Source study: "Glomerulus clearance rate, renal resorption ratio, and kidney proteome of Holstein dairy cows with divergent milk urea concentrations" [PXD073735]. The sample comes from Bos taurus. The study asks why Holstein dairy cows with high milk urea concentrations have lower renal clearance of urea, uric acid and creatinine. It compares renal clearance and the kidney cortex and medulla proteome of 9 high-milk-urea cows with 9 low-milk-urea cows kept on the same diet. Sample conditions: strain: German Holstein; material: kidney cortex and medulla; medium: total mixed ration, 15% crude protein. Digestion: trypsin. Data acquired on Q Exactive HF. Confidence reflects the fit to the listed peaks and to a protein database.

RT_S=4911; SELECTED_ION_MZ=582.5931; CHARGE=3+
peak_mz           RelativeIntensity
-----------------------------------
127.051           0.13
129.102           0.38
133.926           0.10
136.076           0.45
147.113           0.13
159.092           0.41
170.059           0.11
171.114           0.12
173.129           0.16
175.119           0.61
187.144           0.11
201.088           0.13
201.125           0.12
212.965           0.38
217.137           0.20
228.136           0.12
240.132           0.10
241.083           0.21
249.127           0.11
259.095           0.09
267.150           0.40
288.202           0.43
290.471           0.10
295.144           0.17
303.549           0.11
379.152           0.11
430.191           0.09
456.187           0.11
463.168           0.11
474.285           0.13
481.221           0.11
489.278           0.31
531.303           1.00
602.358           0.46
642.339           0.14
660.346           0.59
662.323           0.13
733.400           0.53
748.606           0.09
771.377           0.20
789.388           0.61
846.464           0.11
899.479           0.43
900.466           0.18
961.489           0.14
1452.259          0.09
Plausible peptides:
1) FFWEM[Oxidation]AEEEGWIR [almost certain, 99%]
Modified residues: oxidation on M5 | Elemental formula: C82H108N18O23S | Calculated monoisotopic mass: 1744.7555 Da | Intensity explained: 46% | Bonds covered: 8 of 12 | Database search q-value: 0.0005 | Species: Bos taurus | Measured neutral mass: 1744.757 Da
Fragment assignments: 159.092 [imm. W] | 175.119 [y1] | 201.088 [int(AE)] | 267.150 [a2] | 288.202 [y2] | 295.144 [b2] | 463.168 [int(WEM[Oxidation])] | 474.285 [y3] | 481.221 [b3] | 531.303 [y4] | 642.339 [y5-H2O] | 660.346 [y5] | 771.377 [y6-H2O] | 789.388 [y6]